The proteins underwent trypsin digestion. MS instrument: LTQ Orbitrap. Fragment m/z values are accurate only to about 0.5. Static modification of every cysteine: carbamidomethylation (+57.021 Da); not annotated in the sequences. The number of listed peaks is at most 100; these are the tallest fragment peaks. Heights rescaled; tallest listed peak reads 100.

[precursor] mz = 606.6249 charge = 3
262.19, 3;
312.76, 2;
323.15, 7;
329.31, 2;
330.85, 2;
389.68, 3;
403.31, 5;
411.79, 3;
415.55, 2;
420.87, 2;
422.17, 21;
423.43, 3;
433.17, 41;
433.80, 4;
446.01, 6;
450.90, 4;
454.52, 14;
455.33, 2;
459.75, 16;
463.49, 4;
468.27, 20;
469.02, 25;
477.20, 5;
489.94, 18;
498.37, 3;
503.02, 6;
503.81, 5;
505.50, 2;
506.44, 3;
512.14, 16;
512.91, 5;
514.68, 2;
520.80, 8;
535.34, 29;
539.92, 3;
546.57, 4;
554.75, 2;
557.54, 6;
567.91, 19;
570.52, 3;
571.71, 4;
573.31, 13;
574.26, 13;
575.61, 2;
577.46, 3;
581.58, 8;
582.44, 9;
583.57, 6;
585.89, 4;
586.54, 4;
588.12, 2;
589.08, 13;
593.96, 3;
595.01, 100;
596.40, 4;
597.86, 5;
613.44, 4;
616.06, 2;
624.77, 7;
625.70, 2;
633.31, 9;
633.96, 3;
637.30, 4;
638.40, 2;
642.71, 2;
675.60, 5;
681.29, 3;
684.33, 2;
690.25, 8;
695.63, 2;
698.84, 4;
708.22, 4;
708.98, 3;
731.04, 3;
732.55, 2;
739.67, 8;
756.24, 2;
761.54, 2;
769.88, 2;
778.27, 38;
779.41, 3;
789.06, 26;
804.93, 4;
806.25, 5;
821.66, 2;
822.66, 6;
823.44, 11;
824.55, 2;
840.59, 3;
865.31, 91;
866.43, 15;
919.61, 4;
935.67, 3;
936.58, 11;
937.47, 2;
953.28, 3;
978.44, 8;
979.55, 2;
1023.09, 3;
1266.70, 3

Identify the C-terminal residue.
That is arginine (R).

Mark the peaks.
262.19	y2 +SR
422.17	y3 +C
535.34	y4 +I
778.27	y5 +Y[Phospho]
865.31	y6 +S
433.17	y6 2+
978.44	y7 +I
489.94	y7 2+
582.44	y9 2+ +AN
789.06	y13 2+
840.59	b8
520.80	b10 2+ +IS
698.84	b12 2+ +Y[Phospho]I
573.31	y9-H2O 2+
823.44	b8-NH3
468.27	b9-H2O 2+
633.31	b11-H2O 2+
779.41	y5 isotope
824.55	b8-NH3 isotope
866.43	y6 isotope
979.55	y7 isotope

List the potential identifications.
QLVKGEANISY[Phospho]ICSR
Reliability: very strong

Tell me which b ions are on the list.
b8, b10 and b12.